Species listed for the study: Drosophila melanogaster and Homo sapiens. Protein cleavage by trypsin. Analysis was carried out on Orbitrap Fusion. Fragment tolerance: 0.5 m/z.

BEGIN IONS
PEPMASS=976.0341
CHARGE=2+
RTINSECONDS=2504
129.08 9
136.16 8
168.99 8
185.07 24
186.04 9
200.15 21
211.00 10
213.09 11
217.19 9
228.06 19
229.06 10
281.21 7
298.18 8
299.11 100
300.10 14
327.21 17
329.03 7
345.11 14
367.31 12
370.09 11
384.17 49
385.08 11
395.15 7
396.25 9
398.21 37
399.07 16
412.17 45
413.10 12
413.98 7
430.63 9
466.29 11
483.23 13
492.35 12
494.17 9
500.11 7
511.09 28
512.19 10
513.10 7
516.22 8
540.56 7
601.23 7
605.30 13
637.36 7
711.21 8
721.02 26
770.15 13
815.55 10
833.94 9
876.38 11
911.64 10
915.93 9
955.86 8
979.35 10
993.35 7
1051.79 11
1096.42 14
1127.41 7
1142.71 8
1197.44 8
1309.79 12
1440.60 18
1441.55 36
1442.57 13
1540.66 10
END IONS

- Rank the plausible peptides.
  IANIVPFGC[+57.0215]FVQLFGLR
Conf.: 99%

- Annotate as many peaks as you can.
  y3 345.11, y4 492.35, y5 605.30, y12 1440.60, y12²⁺ 721.02, b2 185.07, b3 299.11, b4 412.17, y3-H2O 327.21, b3-H2O 281.21, b4-NH3 395.15, b5-NH3 494.17, b13-H2O 1441.55, a4 384.17, a5 483.23, b4 M+1 413.10, b13-H2O M+1 1442.57

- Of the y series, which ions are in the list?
  y3, y4, y5 and y12.

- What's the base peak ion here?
  The signal at m/z 299.11 corresponds to b3, namely the first 3 residues (IAN), charge 1+.